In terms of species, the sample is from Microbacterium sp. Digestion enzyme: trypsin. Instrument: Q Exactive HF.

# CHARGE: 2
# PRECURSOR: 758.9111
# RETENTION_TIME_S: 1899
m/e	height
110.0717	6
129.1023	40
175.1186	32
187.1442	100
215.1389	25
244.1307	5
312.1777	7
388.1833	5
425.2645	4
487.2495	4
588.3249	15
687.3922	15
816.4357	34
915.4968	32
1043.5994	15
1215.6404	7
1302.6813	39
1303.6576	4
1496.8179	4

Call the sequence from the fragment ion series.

The precursor ion at m/z 758.9111 carries charge 2+, so its neutral mass is 1515.808 Da.

y series from the C-terminal end, starting value H2O + H+ (19.018):
y1 175.1186: +156.1008 = R
y2 312.1777: +137.0591 = H
y3 425.2645: +113.0868 = L/I
y4 588.3249: +163.0604 = Y
y5 687.3922: +99.0673 = V
y6 816.4357: +129.0435 = E
y7 915.4968: +99.0611 = V
y8 1043.5994: +128.1026 = K
y10 1215.6404: +172.0410 = tentatively D + G, order unknown
y11 1302.6813: +87.0409 = S
Mass difference, last y ion to MH+: 214.13 = tentatively L/I + T, order unknown

Combined: <214.13>S<172.0410>KVEVYLHR. These steps give only the mass of each gap. Mass does not tell L from I, so L stands for either.

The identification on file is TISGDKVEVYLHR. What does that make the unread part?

The gap of 214.13 is TI, calculated 214.132.
The gap of 172.0410 is GD, calculated 172.048.
Whole peptide: calculated 1515.805 Da, measured 1515.808.

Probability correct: 99%
Assignments: 110.0717 [imm(H)] | 175.1186 [y1] | 187.1442 [a2] | 215.1389 [b2] | 244.1307 [int(DK)] | 312.1777 [y2] | 388.1833 [int(SGDK)] | 425.2645 [y3] | 588.3249 [y4] | 687.3922 [y5] | 816.4357 [y6] | 915.4968 [y7] | 1043.5994 [y8] | 1215.6404 [y10] | 1302.6813 [y11]